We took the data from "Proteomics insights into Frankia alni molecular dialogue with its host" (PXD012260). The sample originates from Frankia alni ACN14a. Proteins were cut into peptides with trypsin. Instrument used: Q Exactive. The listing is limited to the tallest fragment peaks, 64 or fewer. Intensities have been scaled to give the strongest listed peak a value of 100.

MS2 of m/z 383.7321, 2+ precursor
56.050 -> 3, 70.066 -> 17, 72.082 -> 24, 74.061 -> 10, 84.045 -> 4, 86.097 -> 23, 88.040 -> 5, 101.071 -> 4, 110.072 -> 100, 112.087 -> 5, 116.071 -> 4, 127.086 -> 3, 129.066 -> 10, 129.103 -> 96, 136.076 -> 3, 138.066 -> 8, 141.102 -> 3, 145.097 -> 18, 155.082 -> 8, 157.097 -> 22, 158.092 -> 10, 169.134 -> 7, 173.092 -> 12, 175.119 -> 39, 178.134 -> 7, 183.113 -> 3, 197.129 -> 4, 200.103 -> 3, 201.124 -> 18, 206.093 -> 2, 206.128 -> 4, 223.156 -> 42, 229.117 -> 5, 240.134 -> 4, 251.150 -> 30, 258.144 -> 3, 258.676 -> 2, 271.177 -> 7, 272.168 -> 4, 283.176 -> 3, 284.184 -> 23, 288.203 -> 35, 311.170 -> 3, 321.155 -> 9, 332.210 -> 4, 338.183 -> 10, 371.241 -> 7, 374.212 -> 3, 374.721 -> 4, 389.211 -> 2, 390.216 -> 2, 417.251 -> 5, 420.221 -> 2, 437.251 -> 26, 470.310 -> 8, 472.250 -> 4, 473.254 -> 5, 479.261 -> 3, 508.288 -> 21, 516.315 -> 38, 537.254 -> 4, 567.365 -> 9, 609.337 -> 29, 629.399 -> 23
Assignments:
- 175.119: y1
- 72.082: imm V
- 284.184: y5++
- 70.066: imm P
- 158.092: y1-NH3
- 129.066: b2
- 567.365: y5
- 470.310: y4
- 371.241: y3
- 112.087: imm R-NH3
- 101.071: a2
- 200.103: b3
Rank 1: GAAPVVPR
Confidence: 99%
Chemical formula: C34H59N11O9
Monoisotopic mass: 765.4497 Da
Error: -0.1 ppm
From protein: PAS domain-containing protein (FRAAL5693, Q0RDZ1)
Protein positions: 734-741
Observed mass: 765.450 Da
Residues whose order the peaks leave open: G1-A2, V6-P7